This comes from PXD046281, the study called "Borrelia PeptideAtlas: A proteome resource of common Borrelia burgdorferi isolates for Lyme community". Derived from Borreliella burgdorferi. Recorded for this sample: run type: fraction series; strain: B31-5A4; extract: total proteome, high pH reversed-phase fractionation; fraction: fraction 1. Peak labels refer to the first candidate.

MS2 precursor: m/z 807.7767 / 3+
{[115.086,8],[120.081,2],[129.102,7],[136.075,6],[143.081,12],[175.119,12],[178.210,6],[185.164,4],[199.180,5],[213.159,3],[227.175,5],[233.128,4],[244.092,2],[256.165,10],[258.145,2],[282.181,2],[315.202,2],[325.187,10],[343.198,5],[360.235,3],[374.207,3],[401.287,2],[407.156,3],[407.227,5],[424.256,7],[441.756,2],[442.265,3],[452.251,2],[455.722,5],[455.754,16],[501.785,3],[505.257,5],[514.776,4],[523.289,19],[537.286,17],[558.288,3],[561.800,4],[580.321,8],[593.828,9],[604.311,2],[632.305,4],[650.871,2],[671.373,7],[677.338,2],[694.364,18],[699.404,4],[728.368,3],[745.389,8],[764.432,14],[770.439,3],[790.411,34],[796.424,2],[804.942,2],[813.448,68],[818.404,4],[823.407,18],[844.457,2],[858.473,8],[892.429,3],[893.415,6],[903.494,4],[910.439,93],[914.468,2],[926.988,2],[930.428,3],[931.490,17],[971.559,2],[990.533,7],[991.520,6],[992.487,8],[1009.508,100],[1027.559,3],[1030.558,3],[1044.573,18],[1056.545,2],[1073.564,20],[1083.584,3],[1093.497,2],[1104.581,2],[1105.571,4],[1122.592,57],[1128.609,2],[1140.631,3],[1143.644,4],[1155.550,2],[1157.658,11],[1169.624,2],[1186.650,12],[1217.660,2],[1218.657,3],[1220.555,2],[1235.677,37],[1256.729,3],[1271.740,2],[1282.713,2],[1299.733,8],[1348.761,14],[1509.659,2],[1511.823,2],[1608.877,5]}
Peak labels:
175.12  y1+ +R
360.24  y3+ +GK
580.32  y5+ +GY
694.36  y6+ +N
823.41  y7+ +E
910.44  y8+ +S
455.72  y8++
1009.51  y9+ +V
505.26  y9++
1122.59  y10+ +I
561.80  y10++
1235.68  y11+ +L
1348.76  y12+ +L
1608.88  y14+ +PY
804.94  y14++
926.99  y16++ +EN(deam)
1140.63  y20++
813.45  b7+
407.23  b7++
455.75  b8++ +P
1073.56  b9+ +Y
537.29  b9++
1186.65  b10+ +L
593.83  b10++
1299.73  b11+ +L
677.34  y6-NH3+
892.43  y8-H2O+
893.42  y8-NH3+
992.49  y9-NH3+
1104.58  y10-H2O+
1105.57  y10-NH3+
1217.66  y11-H2O+
1218.66  y11-NH3+
796.42  b7-NH3+
1056.55  b9-NH3+
1169.62  b10-NH3+
1282.71  b11-NH3+
227.18  a2+
1271.74  a11+
185.16  internal IV-CO
213.16  internal IV
244.09  internal EN
258.15  internal KE
315.20  internal SVK
374.21  internal PYL
136.08  Y immonium
Ranked matches: {"(ac)-VLSVKEN(deam)PYLLIVSENGYGKR": "99%"}
PTMs: acetylation on the N-terminus and deamidation on N7; Precursor mass error: +5.4 ppm; Intensity explained: 66%; Bond coverage: 14 of 20; Precursor neutral mass: 2420.308 Da; Order not shown by the fragments: L2-K5, E6-N7, G17-Y18, G19-K20